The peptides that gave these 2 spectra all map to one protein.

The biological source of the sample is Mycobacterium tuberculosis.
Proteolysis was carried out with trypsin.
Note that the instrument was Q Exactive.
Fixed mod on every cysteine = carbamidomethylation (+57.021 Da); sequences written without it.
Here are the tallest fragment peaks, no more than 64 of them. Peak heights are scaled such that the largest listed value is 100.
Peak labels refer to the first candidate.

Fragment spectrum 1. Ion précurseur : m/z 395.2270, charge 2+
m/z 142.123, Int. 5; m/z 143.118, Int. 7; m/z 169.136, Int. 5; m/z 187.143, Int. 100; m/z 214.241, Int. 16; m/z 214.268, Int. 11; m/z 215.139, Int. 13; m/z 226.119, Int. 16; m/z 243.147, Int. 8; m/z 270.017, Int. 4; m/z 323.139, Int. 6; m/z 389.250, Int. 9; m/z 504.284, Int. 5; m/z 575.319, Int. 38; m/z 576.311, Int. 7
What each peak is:
389.250 y3
504.284 y4
575.319 y5
215.139 b2
187.143 a2
243.147 internal NK
Rank 1: TLADNKK, good

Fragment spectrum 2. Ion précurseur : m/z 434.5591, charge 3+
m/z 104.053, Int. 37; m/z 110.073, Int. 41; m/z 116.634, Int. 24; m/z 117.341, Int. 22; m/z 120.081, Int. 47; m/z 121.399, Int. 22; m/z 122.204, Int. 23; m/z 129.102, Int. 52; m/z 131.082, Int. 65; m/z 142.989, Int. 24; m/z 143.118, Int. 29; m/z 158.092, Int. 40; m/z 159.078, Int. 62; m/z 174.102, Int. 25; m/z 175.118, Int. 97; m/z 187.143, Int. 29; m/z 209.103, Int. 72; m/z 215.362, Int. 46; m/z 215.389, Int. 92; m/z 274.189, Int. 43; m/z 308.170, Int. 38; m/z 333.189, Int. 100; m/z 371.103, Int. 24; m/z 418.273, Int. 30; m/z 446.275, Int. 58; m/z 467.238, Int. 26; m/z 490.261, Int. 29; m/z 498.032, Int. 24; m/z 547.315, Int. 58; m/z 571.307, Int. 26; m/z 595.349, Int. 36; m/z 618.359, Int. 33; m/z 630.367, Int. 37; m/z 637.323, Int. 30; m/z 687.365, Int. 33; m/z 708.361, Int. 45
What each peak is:
175.118 y1
333.189 y3
446.275 y4
547.315 y5
618.359 y6
209.103 b2
308.170 b3
158.092 y1-NH3
687.365 y7-H2O
104.053 M immonium
110.073 H immonium
Rank 1: AHVGTMSATLASR, firm

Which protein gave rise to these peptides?
ATP synthase subunit b (atpF, P9WPV5).

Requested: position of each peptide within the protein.
TLADNKK (67-73), AHVGTMSATLASR (146-158).

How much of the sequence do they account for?
In residues: 20 of 171, or 12%.